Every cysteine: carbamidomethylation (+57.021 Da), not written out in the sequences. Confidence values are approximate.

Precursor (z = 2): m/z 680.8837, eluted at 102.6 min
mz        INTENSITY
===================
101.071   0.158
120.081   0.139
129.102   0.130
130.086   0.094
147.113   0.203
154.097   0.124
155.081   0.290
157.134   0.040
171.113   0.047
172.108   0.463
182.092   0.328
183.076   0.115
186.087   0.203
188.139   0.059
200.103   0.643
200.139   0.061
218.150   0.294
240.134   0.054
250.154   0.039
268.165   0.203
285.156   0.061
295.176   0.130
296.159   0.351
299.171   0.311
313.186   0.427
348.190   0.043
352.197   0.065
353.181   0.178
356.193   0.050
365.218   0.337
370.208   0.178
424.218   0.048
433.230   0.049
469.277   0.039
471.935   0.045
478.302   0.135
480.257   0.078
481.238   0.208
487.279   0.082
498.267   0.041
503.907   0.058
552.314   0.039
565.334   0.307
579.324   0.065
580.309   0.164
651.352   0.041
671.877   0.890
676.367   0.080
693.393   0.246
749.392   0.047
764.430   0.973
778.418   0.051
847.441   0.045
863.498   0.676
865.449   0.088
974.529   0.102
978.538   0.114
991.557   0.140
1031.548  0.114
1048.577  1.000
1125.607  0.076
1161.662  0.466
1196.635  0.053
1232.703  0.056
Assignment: QAIGQVAQSLFAK
Conf.: firm
Mods: none | Intensity explained: 91% | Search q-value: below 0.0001 | Organism: Pseudomonas aeruginosa | Neutral mass: 1359.753 Da | Order taken from the database: none
Ions assigned:
m/z 101.071: a1+
m/z 120.081: F immonium
m/z 129.102: y1-H2O+
m/z 130.086: y1-NH3+
m/z 147.113: y1+
m/z 171.113: IG internal
m/z 172.108: a2+
m/z 182.092: b2-H2O+
m/z 183.076: b2-NH3+
m/z 186.087: GQ internal
m/z 200.103: b2+
m/z 200.139: y2-H2O+
m/z 218.150: y2+
m/z 285.156: GQV internal
m/z 295.176: b3-H2O+
m/z 296.159: b3-NH3+
m/z 299.171: IGQ internal
m/z 313.186: b3+
m/z 348.190: y3-NH3+
m/z 352.197: b4-H2O+
m/z 353.181: b4-NH3+
m/z 356.193: GQVA internal
m/z 365.218: y3+
m/z 370.208: b4+
m/z 478.302: y4+
m/z 480.257: b5-H2O+
m/z 481.238: b5-NH3+
m/z 487.279: y9-H2O++
m/z 498.267: b5+
m/z 565.334: y5+
m/z 579.324: b6-H2O+
m/z 580.309: b6-NH3+
m/z 651.352: b7-NH3+
m/z 671.877: p-H2O++
m/z 676.367: y6-NH3+
m/z 693.393: y6+
m/z 764.430: y7+
m/z 778.418: b8-H2O+
m/z 863.498: y8+
m/z 865.449: b9-H2O+
m/z 974.529: y9-NH3+
m/z 978.538: b10-H2O+
m/z 991.557: y9+
m/z 1031.548: y10-NH3+
m/z 1048.577: y10+
m/z 1125.607: b11-H2O+
m/z 1161.662: y11+
m/z 1196.635: b12-H2O+
m/z 1232.703: y12+

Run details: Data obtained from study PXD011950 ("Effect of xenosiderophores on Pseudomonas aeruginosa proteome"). The biological source of the sample is Pseudomonas aeruginosa PAO1. Cells lysed by sonication; protein precipitated with ammonium acetate in methanol, reduced, alkylated and digested with trypsin; nanoLC-MS/MS on an EASY-nLC 1000 with a Q Exactive Plus, label-free shotgun proteomics. The sample: strain: PAO1; material: cell lysate; medium: iron-starvation medium. For digestion, trypsin was used.